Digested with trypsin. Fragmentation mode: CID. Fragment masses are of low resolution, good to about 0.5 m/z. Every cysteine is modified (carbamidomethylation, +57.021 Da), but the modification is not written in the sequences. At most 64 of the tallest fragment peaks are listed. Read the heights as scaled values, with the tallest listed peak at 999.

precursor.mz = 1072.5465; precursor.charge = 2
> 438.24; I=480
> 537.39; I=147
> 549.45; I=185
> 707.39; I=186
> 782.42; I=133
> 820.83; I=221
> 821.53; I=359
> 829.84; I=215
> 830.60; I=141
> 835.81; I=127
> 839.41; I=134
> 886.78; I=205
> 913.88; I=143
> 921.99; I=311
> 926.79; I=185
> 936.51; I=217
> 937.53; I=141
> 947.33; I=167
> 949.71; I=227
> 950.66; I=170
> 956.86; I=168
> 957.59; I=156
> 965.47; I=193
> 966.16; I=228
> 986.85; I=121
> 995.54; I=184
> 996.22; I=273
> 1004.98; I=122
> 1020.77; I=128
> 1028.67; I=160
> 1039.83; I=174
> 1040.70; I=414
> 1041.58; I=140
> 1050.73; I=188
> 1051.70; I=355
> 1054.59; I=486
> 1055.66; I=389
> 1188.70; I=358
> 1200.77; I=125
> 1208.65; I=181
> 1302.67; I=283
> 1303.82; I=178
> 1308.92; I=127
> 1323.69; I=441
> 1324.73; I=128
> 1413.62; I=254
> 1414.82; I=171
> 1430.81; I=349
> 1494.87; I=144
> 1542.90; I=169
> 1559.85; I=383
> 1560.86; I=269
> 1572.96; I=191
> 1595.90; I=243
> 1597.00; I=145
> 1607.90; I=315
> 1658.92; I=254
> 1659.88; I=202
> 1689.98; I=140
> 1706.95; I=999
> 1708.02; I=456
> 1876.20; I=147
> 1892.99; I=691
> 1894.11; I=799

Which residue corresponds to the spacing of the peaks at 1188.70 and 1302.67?
The difference is 113.97, which corresponds to asparagine (N), residue mass 114.04.

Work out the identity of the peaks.
438.24 [y3+], 537.39 [y4+], 821.53 [y7+], 936.51 [y8+], 1051.70 [y9+], 1188.70 [y10+], 1302.67 [y11+], 1430.81 [y12+], 1559.85 [y13+], 1658.92 [y14+], 886.78 [y15++], 921.99 [y16++], 1208.65 [b11+], 1323.69 [b12+], 1494.87 [b14+], 1607.90 [b15+], 1706.95 [b16+], 1892.99 [b17+], 1542.90 [y13-NH3+], 1689.98 [b16-NH3+], 937.53 [y8+ M+1], 1303.82 [y11+ M+1], 1324.73 [b12+ M+1], 1560.86 [y13+ M+1], 1659.88 [y14+ M+1], 1708.02 [b16+ M+1], 1894.11 [b17+ M+1]

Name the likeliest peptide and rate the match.
TLSAIVEQNHDDNGIVWPK(+8.01) (secure)

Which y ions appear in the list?
y3, y4, y7, y8, y9, y10, y11, y12, y13, y14, y15 and y16.

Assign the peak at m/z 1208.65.
At m/z 1208.65 the ion is b11+, which denotes the first 11 residues (TLSAIVEQNHD), charge 1+.

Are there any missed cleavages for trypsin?
Missed sites: 0.